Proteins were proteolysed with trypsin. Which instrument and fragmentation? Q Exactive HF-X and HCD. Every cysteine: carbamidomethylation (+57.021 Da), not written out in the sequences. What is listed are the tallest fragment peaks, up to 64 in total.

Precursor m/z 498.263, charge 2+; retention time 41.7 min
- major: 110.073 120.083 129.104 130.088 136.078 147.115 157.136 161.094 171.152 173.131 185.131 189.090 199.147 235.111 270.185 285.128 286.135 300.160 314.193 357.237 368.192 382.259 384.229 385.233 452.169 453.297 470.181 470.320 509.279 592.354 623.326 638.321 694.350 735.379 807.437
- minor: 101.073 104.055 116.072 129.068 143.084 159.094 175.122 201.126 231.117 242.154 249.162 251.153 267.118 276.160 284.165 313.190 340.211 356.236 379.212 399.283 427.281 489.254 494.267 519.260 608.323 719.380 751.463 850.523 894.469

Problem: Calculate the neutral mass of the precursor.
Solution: That works out to 994.511 Da: (m/z − 1.00728) × 2.

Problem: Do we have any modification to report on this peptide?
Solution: Modifications to report: none.

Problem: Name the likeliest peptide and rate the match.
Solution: {"TSLAEFAEK": "near certain, 99%"}

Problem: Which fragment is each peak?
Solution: imm. F 120.083 | y1-H2O 129.104 | y1-NH3 130.088 | y1 147.115 | a2 161.094 | b2 189.090 | y2 276.160 | b3-H2O 284.165 | precursor-H2O^2+ 489.254 | y4 494.267 | y6 694.350 | y7 807.437 | y8 894.469

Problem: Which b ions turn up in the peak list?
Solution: b2.